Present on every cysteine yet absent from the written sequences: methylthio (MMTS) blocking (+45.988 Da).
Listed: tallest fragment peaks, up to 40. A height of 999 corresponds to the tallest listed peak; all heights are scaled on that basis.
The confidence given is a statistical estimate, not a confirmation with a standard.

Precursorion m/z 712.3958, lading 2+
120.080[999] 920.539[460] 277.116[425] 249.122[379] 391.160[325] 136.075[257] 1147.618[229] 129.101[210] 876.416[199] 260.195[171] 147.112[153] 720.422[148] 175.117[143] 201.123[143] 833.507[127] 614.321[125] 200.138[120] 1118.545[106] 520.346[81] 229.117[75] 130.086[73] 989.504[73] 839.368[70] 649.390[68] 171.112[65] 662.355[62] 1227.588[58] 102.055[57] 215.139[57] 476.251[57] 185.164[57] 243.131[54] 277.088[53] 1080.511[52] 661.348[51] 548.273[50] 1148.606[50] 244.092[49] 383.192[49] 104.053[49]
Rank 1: FENISLAEFILK, probability 99%
Chemical formula: C68H106N14O19
Calculated mass: 1422.7759 Da
Share of listed intensity explained: 64%
Bonds covered: 9 of 11
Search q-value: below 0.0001
Source protein: Pre-mRNA-splicing helicase BRR2 (BRR2, P32639)
Protein's organism: Saccharomyces cerevisiae
Stretches of unproven order: F1-E2, F9-I10
Assignments: 147.11: y1 | 260.20: y2 | 520.35: y4 | 649.39: y5 | 720.42: y6 | 833.51: y7 | 920.54: y8 | 277.12: b2 | 391.16: b3 | 129.10: y1-H2O | 130.09: y1-NH3 | 249.12: a2 | 201.12: int. IS | 244.09: int. EN | 102.06: E immonium | 120.08: F immonium

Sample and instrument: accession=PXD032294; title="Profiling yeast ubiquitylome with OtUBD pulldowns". Species sampled: Saccharomyces cerevisiae. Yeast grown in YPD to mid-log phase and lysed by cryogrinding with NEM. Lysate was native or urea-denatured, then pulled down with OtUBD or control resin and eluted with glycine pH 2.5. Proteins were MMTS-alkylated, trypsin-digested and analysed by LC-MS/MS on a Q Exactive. Digestion of the proteins employed trypsin. Acquisition instrument: Q Exactive.